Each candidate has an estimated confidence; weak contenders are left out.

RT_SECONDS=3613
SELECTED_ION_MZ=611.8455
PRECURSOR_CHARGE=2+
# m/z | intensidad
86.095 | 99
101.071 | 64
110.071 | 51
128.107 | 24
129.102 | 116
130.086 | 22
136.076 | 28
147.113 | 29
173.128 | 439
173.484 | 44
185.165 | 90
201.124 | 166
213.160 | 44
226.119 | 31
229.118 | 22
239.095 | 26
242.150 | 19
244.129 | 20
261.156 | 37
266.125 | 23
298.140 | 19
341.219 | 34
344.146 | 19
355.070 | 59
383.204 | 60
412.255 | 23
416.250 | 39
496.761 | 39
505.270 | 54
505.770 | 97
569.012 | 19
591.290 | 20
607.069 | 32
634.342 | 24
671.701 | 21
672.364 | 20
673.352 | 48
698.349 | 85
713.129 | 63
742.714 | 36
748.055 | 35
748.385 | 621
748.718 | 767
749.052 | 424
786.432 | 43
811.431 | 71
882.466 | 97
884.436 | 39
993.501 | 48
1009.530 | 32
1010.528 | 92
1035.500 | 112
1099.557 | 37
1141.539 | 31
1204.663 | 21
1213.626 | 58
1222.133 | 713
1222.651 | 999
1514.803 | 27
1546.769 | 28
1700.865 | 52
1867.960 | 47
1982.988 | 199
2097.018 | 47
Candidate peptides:
- VLQAIDSIHQV [90%]
PTMs: none; Chemical formula: C54H91N15O17; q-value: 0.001; Precursor neutral mass: 1221.676 Da
Ion assignments: y3 = 383.204, y6 = 698.349, y7 = 811.431, y8 = 882.466, y9 = 1010.528, y9 2+ = 505.770, b2 = 213.160, b3 = 341.219, b4 = 412.255, y2-NH3 = 229.118, y9-NH3 = 993.501, y9-H2O 2+ = 496.761, a2 = 185.165, imm(L/I) = 86.095, imm(Q) = 101.071, imm(H) = 110.071

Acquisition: Biological source: Homo sapiens. Recorded for this sample: run type: fraction series; strain: SK-N-MC expressing HLA-A*02:01; material: cells; health: Ewing sarcoma; treatment: untreated; extract: HLA class I peptides (bb7.2 immunoprecipitation); fraction: 10. The analysis was done without digesting the sample with a protease. Spectrometer: Orbitrap Fusion.